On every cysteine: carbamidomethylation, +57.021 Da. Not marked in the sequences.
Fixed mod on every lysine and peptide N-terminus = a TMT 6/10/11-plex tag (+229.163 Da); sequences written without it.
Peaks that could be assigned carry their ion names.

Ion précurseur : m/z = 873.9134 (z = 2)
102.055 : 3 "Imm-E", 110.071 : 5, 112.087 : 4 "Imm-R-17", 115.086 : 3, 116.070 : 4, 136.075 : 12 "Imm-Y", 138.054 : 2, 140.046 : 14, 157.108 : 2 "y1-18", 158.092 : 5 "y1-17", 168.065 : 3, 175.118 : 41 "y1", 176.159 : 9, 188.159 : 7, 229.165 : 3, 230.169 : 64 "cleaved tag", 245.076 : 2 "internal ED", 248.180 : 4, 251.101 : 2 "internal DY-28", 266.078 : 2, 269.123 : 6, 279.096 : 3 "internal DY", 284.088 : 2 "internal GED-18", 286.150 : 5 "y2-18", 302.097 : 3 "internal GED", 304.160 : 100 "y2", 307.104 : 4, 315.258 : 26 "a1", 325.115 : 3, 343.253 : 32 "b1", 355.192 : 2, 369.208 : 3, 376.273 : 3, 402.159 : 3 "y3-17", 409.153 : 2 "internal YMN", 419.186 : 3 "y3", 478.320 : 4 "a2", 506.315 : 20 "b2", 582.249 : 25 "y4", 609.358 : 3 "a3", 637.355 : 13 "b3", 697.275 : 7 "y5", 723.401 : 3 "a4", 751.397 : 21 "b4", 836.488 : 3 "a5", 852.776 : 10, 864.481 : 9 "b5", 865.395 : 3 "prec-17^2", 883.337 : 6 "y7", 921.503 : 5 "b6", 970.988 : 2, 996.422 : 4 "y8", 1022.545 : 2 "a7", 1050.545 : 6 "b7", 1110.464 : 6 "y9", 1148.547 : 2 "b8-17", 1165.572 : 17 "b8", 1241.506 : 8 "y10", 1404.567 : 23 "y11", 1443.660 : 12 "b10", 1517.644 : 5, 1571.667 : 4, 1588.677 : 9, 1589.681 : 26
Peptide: IYMNLGEDYDER - 0.99
Modifications: only the fixed ones
Formula: C73[13C]4H116N17[15N]O26S
Precursor error: -0.6 ppm
Share of listed intensity explained: 80%
Bonds covered: 11 of 11
Taxon: Nematostella vectensis
Measured neutral mass: 1745.812 Da

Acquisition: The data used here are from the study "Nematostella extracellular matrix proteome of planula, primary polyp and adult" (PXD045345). Taxonomy: Nematostella vectensis. Conditions of this sample: material: decellularized mesoglea (extracellular matrix). The protease used was trypsin. Acquisition instrument: Q Exactive.